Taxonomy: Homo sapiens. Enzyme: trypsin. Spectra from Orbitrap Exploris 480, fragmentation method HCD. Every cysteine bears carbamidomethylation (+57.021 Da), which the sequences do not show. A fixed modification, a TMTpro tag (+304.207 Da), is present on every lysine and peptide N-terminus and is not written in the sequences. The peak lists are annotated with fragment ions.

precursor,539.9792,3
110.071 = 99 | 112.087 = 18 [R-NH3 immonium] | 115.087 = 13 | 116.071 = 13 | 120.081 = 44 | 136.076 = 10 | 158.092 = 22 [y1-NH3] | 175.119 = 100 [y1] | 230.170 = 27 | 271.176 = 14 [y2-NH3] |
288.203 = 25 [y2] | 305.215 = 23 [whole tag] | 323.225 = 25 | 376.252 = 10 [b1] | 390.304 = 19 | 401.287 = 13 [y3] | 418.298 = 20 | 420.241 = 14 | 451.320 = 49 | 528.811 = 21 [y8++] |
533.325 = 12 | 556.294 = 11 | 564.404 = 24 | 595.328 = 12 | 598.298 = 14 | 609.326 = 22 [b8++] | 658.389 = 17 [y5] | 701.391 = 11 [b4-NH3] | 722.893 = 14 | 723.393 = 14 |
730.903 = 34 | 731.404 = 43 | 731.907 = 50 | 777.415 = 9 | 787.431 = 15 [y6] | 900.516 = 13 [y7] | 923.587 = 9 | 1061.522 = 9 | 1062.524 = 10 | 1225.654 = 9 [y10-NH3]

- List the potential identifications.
  AADRLEQELLR (high)